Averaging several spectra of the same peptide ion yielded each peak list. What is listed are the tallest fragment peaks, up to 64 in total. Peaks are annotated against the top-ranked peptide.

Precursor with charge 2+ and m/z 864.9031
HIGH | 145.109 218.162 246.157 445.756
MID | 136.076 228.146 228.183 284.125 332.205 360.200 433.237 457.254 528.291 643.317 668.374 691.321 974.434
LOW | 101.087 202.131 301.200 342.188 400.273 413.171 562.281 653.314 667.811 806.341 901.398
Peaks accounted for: y4 668.374; b1 246.157; b2 360.200; b3 457.254; b4 528.291; b5 643.317; b7 901.398; b2-H2O 342.188; a1 218.162; a2 332.205; int PAD 284.125; int PADE 413.171; int C(+57.02)K(+144.10) 433.237; int EC(+57.02)K(+144.10) 562.281; int EEC(+57.02)K(+144.10) 691.321; immonium Y 136.076; cleaved tag 145.109
Putative IDs:
* (+144.10)-TNPADEEC(+57.02)K(+144.10)VYD, very strong
PTMs: an iTRAQ 4-plex tag on the N-terminus, carbamidomethylation on C8 and an iTRAQ 4-plex tag on K9
Elemental formula: C67[13C]6H113N17[15N]2O27S
Bond coverage: 7 of 11
Source protein: Glyceraldehyde-3-phosphate dehydrogenase GAPB, chloroplastic (GAPB, P25857)
Order not shown by the fragments: K9-D12

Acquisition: Sample from Arabidopsis thaliana. These are HCD spectra.